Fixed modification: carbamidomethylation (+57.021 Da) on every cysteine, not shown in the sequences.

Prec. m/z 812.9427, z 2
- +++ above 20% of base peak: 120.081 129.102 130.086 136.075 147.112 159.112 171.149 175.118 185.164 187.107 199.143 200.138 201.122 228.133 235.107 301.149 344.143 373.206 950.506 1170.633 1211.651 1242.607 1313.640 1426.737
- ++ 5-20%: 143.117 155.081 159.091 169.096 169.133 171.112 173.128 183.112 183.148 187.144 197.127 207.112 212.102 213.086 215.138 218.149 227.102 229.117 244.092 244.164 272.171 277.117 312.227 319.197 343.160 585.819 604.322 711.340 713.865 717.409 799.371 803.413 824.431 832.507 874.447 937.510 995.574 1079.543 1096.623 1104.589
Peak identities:
- y1+, 147.112
- y2+, 218.149
- y3+, 319.197
- y8+, 832.507
- y9+, 995.574
- y10+, 1096.623
- y11+, 1211.651
- b2+, 187.107
- b3+, 301.149
- y1-H2O+, 129.102
- y1-NH3+, 130.086
- y2-H2O+, 200.138
- y2-NH3+, 201.122
- b2-H2O+, 169.096
- a2+, 159.112
- internal NLD, 343.160
- imm Y, 136.075
What it could be:
1) SVNLDTYSLSLLTAK, very high, 99%
PTMs: none
Calculated monoisotopic mass: 1623.8720 Da
Error: -0.7 ppm
Share of listed intensity explained: 33%
Bonds covered: 9 of 14

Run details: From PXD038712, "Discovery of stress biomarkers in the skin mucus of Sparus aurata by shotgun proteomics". The sample under study is from Sparus aurata. Experimental condition: material: skin mucus; treatment: hypoxia. Protease for the digest: trypsin. The experiment used Q Exactive as its mass spectrometer.